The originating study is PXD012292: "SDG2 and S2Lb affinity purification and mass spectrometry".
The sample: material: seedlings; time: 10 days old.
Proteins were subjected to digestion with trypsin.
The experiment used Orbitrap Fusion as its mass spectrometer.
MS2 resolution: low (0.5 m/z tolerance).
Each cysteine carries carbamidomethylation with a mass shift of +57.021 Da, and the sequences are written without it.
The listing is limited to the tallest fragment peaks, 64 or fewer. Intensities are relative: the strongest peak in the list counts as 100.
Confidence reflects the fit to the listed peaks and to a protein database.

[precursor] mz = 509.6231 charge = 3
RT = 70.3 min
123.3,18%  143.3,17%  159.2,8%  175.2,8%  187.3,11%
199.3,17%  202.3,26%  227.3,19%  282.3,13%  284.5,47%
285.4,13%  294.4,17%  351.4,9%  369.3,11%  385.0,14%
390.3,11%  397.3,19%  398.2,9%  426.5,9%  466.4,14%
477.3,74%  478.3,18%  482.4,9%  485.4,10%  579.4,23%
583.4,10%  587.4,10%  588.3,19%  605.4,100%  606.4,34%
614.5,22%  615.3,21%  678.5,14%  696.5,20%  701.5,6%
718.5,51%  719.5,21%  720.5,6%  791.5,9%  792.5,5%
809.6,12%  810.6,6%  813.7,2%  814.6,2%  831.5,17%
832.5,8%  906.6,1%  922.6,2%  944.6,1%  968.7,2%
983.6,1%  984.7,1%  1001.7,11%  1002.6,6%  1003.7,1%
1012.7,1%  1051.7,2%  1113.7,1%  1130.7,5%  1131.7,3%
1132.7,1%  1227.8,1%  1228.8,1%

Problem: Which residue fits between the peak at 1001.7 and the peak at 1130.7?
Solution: Observed difference: 129.0. Matching residue: glutamate (E). Residue mass: 129.0.

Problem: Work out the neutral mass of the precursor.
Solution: That works out to 1525.847 Da: (m/z − 1.00728) × 3.

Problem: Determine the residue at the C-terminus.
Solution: It is arginine (R).

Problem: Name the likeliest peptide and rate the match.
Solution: VSLPEGLLLQSQSR
Assignment confidence: 99%

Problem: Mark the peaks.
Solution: 159.2 -> a2+ | 175.2 -> y1+ | 187.3 -> b2+ | 199.3 -> b4++ | 282.3 -> b3-H2O+ | 369.3 -> a4+ | 390.3 -> y3+ | 397.3 -> b4+ | 477.3 -> y4+ | 478.3 -> y4+ M+1 | 583.4 -> b6+ | 587.4 -> y5-H2O+ | 588.3 -> y5-NH3+ | 605.4 -> y5+ | 606.4 -> y5+ M+1 | 614.5 -> y11++ | 678.5 -> b7-H2O+ | 696.5 -> b7+ | 701.5 -> y6-NH3+ | 718.5 -> y6+ | 719.5 -> y6+ M+1 | 791.5 -> b8-H2O+ | 792.5 -> b8-H2O+ M+1 | 809.6 -> b8+ | 810.6 -> b8+ M+1 | 814.6 -> y7-NH3+ | 831.5 -> y7+ | 832.5 -> y7+ M+1 | 922.6 -> b9+ | 944.6 -> y8+ | 1001.7 -> y9+ | 1002.6 -> y9+ M+1 | 1130.7 -> y10+ | 1131.7 -> y10+ M+1 | 1227.8 -> y11+ | 1228.8 -> y11+ M+1

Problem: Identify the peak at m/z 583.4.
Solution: m/z 583.4 represents b6+, namely the first 6 residues (VSLPEG), charge 1+.